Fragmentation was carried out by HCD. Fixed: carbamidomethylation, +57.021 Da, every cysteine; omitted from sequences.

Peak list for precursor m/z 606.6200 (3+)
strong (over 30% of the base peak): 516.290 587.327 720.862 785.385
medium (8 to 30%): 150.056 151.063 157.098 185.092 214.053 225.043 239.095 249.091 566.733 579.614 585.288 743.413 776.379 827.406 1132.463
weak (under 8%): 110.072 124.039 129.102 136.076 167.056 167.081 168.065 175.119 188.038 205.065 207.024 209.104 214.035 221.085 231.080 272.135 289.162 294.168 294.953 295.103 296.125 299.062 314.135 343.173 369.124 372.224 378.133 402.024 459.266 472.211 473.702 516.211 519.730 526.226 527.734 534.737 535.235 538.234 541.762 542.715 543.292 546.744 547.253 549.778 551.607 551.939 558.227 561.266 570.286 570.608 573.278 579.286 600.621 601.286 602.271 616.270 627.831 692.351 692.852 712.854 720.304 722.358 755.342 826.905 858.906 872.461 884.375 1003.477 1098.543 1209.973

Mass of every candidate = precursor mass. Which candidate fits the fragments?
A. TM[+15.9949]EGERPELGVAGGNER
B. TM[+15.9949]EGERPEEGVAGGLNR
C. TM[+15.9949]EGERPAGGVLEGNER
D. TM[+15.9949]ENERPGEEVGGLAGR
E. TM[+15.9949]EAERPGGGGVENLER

The peptide is TM[+15.9949]EGERPEEGVAGGLNR (B).

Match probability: 0.99
Identified fragments: 175.12: y1 +R, 289.16: y2 +N, 459.27: y4 +GL, 516.29: y5 +G, 587.33: y6 +A, 294.17: y6++, 743.41: y8 +GV, 872.46: y9 +E, 1098.54: y11 +PE, 549.78: y11++, 627.83: y12++ +R, 692.35: y13++ +E, 720.86: y14++ +G, 785.39: y15++ +E, 858.91: y16++ +M[+15.9949], 249.09: b2 +TM[+15.9949], 378.13: b3 +E, 720.30: b6 +GER, 473.70: b8++ +PE, 1132.46: b10 +EG, 566.73: b10++, 616.27: b11++ +V, 272.14: y2-NH3, 776.38: y15-H2O++, 826.91: y16-CH4SO++, 185.09: b2-CH4SO, 231.08: b2-H2O, 314.14: b3-CH4SO, 558.23: b10-NH3++, 585.29: prec-CH4SO+++, 600.62: prec-H2O+++, 129.10: GV-CO internal, 157.10: GV internal, 343.17: GER internal, 692.85: y13++ M+1, 827.41: y16-CH4SO++ M+1